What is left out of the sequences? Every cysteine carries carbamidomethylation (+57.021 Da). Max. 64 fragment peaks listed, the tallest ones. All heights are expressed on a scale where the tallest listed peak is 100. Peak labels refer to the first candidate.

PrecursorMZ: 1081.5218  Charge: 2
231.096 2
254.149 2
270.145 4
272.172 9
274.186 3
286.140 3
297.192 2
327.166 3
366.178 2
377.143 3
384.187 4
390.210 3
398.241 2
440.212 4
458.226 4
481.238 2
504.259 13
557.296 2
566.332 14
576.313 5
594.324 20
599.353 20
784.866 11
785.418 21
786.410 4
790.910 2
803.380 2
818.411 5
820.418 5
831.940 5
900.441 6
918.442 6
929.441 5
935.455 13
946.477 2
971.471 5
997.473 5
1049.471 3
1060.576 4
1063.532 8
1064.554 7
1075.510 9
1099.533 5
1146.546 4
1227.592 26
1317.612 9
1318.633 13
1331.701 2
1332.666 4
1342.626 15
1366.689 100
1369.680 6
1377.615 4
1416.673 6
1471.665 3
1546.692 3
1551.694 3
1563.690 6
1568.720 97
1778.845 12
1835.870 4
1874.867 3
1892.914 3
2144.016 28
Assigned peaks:
274.186: y2
599.353: y5
785.418: y7
900.441: y8
971.471: y9
1099.533: y10
1227.592: y12
1342.626: y13
1471.665: y14
1568.720: y15
784.866: y15^2+
1778.845: y17
1835.870: y18
918.442: y18^2+
1892.914: y19
997.473: y20^2+
270.145: b3
327.166: b4
384.187: b5
481.238: b6
594.324: b7
820.418: b9
935.455: b10
1377.615: b15
1563.690: b17
1551.694: y15-17
1874.867: y19-18
366.178: b5-18
576.313: b7-18
566.332: a7
What it could be:
1. PATGGPLPEDGAQADGEPEVVR (99%)
Modifications: none
Formula: C91H144N26O35
Monoisotopic mass: 2161.0287 Da
Mass error: +0.1 ppm
Intensity explained: 54%
Cleavages seen: 15 of 21
From protein: DUF2254 domain-containing protein (SRIMR7_32600, A0ABY3ZA15)
Protein positions: 195-216
Species: Streptomyces rimosus
Precursor neutral mass: 2161.029 Da

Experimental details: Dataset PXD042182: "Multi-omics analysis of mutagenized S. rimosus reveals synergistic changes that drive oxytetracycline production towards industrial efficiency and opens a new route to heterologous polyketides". Source species: Streptomyces rimosus subsp. rimosus. Enzyme used for proteolysis: trypsin. Analysis was carried out on Q Exactive HF. Fragments with a clear isotope pattern were recalculated as singly charged ions.